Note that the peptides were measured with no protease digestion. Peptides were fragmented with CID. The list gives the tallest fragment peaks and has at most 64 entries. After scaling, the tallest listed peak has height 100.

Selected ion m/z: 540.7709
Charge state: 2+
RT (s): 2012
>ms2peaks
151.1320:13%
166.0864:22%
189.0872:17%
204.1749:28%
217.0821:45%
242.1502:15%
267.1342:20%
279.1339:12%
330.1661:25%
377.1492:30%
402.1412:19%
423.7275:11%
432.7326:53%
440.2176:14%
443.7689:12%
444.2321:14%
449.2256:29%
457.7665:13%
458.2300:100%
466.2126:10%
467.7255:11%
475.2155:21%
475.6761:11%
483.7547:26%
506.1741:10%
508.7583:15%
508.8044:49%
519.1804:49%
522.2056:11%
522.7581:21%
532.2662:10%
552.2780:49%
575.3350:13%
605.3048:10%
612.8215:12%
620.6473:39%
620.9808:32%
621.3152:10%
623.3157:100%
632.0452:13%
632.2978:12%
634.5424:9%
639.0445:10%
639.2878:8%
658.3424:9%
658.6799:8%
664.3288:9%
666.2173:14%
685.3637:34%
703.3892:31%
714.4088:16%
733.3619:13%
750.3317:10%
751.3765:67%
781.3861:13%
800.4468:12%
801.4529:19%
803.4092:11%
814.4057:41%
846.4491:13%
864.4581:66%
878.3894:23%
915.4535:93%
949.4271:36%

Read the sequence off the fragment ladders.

The precursor at m/z 540.7709, charge 2+, has a neutral mass of 1079.527 Da.

Here is the y series, read from the C-terminus and starting from water plus a proton (19.018):
y1 166.0864: +147.0686 = F
y2 267.1342: +101.0478 = T
y4 552.2780: +285.1438 = a gap (could be E + R, or V + W, in either order)
y5 623.3157: +71.0377 = A
y6 751.3765: +128.0608 = Q
y7 864.4581: +113.0816 = L/I
MH+ exceeds the last y ion by 216.08, corresponding to a gap (could be C + L/I, or D + T, or E + S, in either order)

Take a proton (1.007) as the start and read the b series from the N-terminus:
b2 217.0821: +216.0748 = a gap (could be C + L/I, or D + T, or E + S, in either order)
b3 330.1661: +113.0840 = L/I
b4 458.2300: +128.0639 = Q
b6 685.3637: +227.1337 = a gap (could be A + R, or L/I + N, or Q + V, in either order)
b7 814.4057: +129.0420 = E
b8 915.4535: +101.0478 = T
Gap from the last b ion to MH+ - H2O: 147.07 = F

Joining the ladders at b 685.3637 and y 552.2780: 156.10 = R

Putting the steps together: (216.0748 Da)LQARETF. This is not a full sequence. Mass does not tell L from I, so L stands for either.

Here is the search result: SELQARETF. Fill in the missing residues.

The gap of 216.0748 is SE, calculated 216.075.
Peptide mass: 1079.525 Da (calculated).

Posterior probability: 99%
Assigned peaks:
458.23	b4
623.32	y5
915.45	b8
751.38	y6
864.46	y7
432.73	y7(2+)
552.28	y4
217.08	b2
814.41	b7
685.36	b6
449.23	b8-H2O(2+)
330.17	b3
166.09	y1
267.13	y2
189.09	a2
242.15	internal LQ
440.22	b4-H2O
846.45	y7-H2O
733.36	y6-H2O
423.73	y7-H2O(2+)
605.30	y5-H2O